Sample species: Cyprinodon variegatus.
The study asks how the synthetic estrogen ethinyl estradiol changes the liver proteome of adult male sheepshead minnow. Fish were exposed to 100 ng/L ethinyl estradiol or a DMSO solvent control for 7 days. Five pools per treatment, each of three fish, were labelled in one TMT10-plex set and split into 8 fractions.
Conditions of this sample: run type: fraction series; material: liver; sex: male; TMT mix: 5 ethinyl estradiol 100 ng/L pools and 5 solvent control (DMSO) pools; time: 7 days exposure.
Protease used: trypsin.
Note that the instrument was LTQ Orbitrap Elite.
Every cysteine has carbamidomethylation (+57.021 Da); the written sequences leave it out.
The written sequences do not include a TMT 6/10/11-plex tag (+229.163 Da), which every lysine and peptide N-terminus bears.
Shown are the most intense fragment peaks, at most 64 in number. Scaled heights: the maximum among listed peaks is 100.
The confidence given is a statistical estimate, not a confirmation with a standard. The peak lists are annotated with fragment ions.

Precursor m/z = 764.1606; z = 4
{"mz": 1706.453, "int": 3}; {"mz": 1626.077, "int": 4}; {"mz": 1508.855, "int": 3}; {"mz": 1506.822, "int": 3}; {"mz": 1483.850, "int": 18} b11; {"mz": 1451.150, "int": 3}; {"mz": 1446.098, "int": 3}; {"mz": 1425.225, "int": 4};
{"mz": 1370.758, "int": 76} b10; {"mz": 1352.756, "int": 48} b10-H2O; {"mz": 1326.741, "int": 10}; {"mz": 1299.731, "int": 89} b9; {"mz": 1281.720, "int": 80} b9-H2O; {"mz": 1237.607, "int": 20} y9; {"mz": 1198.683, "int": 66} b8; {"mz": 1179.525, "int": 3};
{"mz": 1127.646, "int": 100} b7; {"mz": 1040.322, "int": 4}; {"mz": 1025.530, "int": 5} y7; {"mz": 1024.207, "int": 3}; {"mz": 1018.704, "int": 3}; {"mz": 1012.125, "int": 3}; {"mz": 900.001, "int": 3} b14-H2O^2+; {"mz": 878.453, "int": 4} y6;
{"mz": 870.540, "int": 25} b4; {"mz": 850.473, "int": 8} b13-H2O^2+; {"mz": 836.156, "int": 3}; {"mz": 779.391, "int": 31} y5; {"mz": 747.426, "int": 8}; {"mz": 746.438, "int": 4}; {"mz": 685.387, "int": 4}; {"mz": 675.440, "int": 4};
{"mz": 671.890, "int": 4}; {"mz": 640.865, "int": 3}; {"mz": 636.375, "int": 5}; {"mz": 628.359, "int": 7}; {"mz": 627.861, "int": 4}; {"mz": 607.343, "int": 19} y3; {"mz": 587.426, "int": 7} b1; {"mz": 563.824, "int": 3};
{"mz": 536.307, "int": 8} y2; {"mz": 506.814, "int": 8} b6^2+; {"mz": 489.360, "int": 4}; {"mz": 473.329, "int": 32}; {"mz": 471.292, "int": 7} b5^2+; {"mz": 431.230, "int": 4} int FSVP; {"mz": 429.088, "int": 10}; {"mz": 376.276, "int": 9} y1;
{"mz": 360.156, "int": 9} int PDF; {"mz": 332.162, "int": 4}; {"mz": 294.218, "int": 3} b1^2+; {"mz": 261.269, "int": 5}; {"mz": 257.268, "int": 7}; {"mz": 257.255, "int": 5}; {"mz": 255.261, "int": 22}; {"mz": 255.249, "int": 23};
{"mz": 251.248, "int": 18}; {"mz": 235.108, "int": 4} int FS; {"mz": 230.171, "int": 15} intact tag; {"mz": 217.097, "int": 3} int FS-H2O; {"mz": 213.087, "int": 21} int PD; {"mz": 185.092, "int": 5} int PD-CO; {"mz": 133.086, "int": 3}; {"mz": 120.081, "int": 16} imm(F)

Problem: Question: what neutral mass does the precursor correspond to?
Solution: The value is 3052.613 Da, the product of (m/z − 1.00728) and 4.

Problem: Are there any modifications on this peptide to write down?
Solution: None to report.

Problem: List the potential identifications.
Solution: KPADAADATALFSVPDFVGDACK [99%]

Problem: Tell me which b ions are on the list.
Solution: b1, b4, b5, b6, b7, b8, b9, b10 and b11.

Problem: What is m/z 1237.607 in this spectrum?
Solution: The ion y9 gives the peak at m/z 1237.607; it corresponds to the last 9 residues (PDFVGDACK), charge 1+.